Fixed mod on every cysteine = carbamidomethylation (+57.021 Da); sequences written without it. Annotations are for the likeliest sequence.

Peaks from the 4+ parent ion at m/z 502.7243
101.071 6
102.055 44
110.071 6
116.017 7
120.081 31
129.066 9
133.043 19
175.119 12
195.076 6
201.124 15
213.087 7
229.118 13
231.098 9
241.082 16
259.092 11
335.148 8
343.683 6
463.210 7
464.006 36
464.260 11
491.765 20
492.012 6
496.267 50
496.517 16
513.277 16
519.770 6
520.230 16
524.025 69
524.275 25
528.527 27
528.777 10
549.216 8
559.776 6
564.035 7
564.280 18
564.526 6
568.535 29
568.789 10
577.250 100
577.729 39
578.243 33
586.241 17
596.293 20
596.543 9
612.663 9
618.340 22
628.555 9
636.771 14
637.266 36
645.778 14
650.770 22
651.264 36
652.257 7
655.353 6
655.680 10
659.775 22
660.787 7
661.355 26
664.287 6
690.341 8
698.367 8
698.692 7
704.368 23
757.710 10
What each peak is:
- 175.12: y1
- 335.15: y2
- 463.21: y3
- 520.23: y4
- 577.25: y5
- 690.34: y6
- 586.24: b10++
- 659.78: b11++
- 549.22: b9-NH3++
- 577.73: b10-NH3++
- 650.77: b11-H2O++
- 651.26: b11-NH3++
- 101.07: a1
- 110.07: immonium H
- 120.08: immonium F
- 133.04: immonium C(cam)
Call: QCAHVCRSDGFIGGQCR [fairly high, 90%]
Chemical formula: C79H126N30O26S3 | Monoisotopic mass: 2006.8622 Da | Precursor mass error: +2.9 ppm | Bond coverage: 7 of 16 | Order taken from the database: Q1-G10

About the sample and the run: Sample conditions: material: tempeh; extract: SDS lysate, S-Trap tryptic peptides. The enzyme used for digestion was trypsin. MS2 spectra: HCD, acquired on Orbitrap Exploris 480.